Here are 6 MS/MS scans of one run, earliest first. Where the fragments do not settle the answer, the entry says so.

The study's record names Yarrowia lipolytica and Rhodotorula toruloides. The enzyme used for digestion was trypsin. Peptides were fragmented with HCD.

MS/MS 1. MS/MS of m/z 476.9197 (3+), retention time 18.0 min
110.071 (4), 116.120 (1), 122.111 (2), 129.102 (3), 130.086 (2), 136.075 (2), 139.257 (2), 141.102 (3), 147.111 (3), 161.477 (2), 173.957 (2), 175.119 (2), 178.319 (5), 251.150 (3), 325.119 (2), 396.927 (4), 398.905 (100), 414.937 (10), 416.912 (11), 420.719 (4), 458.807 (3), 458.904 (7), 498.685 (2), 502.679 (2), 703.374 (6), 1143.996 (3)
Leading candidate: unidentified

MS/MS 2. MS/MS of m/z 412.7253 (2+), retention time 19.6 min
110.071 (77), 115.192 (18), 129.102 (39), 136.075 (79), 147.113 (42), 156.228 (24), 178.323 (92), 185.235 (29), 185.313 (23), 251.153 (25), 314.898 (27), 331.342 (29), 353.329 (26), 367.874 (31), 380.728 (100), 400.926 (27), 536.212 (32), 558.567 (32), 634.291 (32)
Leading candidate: no confident match

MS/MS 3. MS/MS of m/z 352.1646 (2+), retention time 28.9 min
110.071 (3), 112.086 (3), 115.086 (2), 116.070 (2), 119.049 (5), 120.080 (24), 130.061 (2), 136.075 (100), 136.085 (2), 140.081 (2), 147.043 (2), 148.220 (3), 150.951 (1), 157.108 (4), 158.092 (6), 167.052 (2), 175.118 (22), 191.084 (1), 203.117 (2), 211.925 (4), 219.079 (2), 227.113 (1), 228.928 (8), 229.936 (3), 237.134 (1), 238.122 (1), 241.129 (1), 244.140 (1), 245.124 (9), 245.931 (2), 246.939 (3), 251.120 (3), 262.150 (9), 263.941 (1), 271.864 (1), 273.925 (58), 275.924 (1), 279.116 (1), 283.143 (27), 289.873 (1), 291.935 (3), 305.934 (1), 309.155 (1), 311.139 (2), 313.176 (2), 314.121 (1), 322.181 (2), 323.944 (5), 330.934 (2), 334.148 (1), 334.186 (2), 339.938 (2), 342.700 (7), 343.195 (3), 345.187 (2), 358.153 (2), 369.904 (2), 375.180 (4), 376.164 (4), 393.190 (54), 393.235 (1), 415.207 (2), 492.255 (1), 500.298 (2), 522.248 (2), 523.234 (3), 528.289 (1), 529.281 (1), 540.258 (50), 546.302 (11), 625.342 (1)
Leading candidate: unknown

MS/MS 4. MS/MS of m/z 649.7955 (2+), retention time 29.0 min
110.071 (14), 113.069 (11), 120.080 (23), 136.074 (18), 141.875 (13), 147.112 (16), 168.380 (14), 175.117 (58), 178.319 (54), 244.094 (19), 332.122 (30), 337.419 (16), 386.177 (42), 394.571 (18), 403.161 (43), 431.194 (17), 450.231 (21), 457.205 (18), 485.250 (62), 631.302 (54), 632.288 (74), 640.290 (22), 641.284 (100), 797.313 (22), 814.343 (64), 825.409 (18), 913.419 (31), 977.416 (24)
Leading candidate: RGGDNAQDYFR (moderate)
Fragment ions:
641.284: p-NH3 2+
814.343: b8
485.250: y3
175.117: y1
386.177: b4
913.419: y7
977.416: b9
120.080: imm(F)
797.313: b8-NH3
244.094: int QD
136.074: imm(Y)
457.205: y7 2+

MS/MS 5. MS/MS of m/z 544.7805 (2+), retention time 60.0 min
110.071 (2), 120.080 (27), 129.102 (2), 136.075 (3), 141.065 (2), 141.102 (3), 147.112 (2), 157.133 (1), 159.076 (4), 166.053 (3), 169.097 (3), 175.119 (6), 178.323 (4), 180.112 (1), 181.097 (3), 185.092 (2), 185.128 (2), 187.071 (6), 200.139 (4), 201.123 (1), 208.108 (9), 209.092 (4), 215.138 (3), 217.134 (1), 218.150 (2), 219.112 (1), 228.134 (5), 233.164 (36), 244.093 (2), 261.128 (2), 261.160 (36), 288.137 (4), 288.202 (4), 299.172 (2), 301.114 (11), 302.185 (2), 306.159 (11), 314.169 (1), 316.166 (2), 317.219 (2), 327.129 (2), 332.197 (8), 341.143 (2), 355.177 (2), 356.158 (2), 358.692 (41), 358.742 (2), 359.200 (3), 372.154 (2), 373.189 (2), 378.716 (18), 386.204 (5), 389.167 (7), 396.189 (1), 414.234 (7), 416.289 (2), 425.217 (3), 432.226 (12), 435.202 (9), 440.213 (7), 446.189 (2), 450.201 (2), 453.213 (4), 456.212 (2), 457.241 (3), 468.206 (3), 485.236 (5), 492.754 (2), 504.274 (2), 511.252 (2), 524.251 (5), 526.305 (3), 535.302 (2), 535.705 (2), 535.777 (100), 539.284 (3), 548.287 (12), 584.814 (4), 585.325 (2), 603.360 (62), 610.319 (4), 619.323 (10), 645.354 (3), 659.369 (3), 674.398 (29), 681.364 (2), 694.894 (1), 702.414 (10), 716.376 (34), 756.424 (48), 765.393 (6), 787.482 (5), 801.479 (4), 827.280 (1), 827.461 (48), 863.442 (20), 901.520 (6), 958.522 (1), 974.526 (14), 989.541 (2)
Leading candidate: QPFPALEMR (very high)
Modified residues: none | Calculated monoisotopic mass: 1087.5485 Da | Error: -1.8 ppm
Fragment ions:
535.777: p-H2O 2+
358.692: y6 2+
716.376: y6
120.080: imm(F)
863.442: y7
432.226: y7 2+
548.287: y4
306.159: y2
619.323: y5
435.202: y3
208.108: b2-H2O
765.393: b7-H2O
175.119: y1
524.251: b5-NH3
209.092: b2-NH3
453.213: b4-NH3
526.305: int PFPAL
355.177: b3-H2O
373.189: b3
316.166: int FPA
356.158: b3-NH3
314.169: int ALE

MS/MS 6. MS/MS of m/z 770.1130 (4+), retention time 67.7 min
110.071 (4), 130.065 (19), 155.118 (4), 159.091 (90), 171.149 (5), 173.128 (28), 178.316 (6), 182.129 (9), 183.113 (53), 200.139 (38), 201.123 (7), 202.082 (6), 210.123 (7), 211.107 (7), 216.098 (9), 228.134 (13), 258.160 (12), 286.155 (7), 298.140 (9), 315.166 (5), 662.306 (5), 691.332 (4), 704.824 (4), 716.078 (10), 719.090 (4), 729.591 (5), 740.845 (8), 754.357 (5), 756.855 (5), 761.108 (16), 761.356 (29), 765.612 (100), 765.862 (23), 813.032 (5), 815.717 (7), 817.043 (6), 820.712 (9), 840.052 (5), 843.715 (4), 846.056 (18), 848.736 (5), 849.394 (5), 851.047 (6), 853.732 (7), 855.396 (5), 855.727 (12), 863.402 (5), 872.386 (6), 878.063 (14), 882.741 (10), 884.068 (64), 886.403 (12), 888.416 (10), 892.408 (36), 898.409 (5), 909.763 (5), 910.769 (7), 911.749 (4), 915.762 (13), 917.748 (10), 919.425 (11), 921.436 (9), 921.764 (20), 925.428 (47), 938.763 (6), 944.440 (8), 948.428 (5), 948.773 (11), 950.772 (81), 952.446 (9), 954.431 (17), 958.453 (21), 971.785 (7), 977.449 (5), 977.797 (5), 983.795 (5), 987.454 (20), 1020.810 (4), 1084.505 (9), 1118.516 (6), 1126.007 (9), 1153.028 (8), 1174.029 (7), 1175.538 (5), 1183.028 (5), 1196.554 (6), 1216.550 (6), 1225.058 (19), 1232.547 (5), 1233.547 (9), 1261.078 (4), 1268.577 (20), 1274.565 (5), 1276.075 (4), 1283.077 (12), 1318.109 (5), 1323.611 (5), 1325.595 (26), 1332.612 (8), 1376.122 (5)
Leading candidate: no confident match